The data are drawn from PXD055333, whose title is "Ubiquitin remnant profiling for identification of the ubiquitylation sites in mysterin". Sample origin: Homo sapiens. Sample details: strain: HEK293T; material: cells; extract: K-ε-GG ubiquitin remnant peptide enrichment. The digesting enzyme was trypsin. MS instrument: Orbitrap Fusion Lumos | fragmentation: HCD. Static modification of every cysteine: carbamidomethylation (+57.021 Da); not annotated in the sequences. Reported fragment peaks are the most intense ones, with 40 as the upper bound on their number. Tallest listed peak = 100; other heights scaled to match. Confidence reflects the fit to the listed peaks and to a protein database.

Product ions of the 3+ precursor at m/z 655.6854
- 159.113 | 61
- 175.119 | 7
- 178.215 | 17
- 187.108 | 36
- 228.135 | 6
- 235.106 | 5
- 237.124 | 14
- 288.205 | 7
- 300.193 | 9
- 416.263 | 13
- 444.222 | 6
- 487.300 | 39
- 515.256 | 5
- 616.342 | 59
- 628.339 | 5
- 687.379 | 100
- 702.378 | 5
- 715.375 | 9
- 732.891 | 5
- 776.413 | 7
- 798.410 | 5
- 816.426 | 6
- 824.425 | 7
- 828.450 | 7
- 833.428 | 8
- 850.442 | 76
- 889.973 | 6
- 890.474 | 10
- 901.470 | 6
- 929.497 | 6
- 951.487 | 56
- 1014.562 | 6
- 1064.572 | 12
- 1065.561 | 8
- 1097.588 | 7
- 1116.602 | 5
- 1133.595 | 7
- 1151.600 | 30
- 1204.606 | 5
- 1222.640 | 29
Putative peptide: SVINSK(gg)ASLTYAEAQLR
Est. probability: 99%
Mods: a diglycine remnant of ubiquitin on K6; Formula: C84H141N25O29; Precursor error: +0.8 ppm; Explained intensity: 87%; Bond coverage: 15 of 16; From protein: Exosome complex exonuclease RRP44 (DIS3, Q9Y2L1); Protein's organism: Homo sapiens
Peak annotations:
687.379,y_6
850.442,y_7
159.113,a_2
616.342,y_5
951.487,y_8
487.300,y_4
187.108,b_2
1151.600,y_10
1222.640,y_11
416.263,y_3
1064.572,y_9
890.474,y_15++ isotope
300.193,b_3
833.428,y_14++
776.413,y_13++
1097.588,b_10-H2O
175.119,y_1
1133.595,y_10-H2O
824.425,y_14-H2O++
288.205,y_2
889.973,y_15++
444.222,internal-NSK(gg)
1014.562,b_9
901.470,b_8
228.135,internal-IN
515.256,internal-NSK(gg)A
235.106,internal-YA
732.891,y_12++